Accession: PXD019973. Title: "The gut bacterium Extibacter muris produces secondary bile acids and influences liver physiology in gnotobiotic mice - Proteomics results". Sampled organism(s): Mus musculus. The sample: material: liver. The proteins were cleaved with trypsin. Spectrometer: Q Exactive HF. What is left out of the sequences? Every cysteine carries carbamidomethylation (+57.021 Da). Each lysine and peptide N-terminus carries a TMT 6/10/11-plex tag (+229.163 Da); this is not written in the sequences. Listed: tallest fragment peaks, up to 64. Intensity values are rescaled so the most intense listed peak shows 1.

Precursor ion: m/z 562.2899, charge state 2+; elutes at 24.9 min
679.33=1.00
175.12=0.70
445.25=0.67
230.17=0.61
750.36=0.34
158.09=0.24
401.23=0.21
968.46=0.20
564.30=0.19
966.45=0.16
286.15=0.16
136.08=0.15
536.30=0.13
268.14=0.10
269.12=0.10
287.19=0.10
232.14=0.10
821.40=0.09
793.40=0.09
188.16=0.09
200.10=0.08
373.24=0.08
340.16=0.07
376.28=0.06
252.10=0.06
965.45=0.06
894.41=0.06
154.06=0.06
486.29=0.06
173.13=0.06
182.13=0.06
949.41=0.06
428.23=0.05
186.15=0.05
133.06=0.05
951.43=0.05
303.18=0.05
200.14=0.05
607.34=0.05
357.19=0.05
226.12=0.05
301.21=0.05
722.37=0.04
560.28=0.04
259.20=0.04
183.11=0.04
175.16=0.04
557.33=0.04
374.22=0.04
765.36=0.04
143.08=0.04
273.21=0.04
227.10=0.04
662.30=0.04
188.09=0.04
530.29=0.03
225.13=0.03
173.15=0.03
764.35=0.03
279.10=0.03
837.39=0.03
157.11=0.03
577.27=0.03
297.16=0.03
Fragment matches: [(175.12, "y1"), (303.18, "y2"), (374.22, "y3"), (445.25, "y4"), (560.28, "y5"), (837.39, "y7"), (287.19, "b1"), (401.23, "b2"), (564.30, "b3"), (679.33, "b4"), (750.36, "b5"), (821.40, "b6"), (157.11, "y1-H2O"), (158.09, "y1-NH3"), (286.15, "y2-NH3"), (357.19, "y3-NH3"), (428.23, "y4-NH3"), (662.30, "b4-NH3"), (259.20, "a1"), (373.24, "a2"), (536.30, "a3"), (722.37, "a5"), (793.40, "a6"), (143.08, "int(AA)"), (200.10, "int(AQ)"), (279.10, "int(YD)"), (136.08, "imm. Y"), (230.17, "cleaved tag")]
Rank 1: GNYDAAQR (99%)
Monoisotopic mass: 1122.5621 Da
Precursor mass error: +2.8 ppm
Intensity explained: 71%
Bond coverage: 7 of 7
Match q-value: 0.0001